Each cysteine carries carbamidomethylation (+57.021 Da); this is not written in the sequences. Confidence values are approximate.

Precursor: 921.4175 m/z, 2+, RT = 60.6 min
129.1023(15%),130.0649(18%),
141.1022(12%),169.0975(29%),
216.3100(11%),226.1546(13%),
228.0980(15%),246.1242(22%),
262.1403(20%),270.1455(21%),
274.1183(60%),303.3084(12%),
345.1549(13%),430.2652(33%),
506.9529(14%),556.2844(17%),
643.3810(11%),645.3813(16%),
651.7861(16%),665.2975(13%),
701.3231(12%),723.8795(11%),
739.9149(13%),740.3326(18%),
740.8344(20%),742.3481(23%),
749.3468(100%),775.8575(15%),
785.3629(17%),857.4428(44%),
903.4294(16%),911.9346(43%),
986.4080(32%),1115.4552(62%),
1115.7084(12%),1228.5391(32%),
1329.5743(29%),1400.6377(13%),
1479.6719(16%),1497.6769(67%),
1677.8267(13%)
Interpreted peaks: 556.2844 -> y5, 742.3481 -> y7 +GE, 986.4080 -> y9 +ED, 1115.4552 -> y10 +E, 1228.5391 -> y11 +I, 1329.5743 -> y12 +T, 665.2975 -> y12^2, 1400.6377 -> y13 +A, 1497.6769 -> y14 +P, 749.3468 -> y14^2, 274.1183 -> b2 +SW, 345.1549 -> b3 +A, 129.1023 -> y1-H2O, 1479.6719 -> y14-H2O, 740.3326 -> y14-H2O^2, 740.8344 -> y14-NH3^2, 775.8575 -> y15-H2O^2, 246.1242 -> a2, 141.1022 -> int(AP-CO), 169.0975 -> int(AP), 270.1455 -> int(PAT)
ID: SWAPATIEEDGEHNGTK [confident]
Mods: none | Calculated mass: 1840.8228 Da | Matched intensity: 64% | Backbone bonds with an ion: 9 of 16 | Order not fixed by the main ion series: S1-W2, E9-D10, G11-E12, H13-K17

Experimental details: The peptides result from digestion with trypsin. The peptide ions were fragmented by HCD.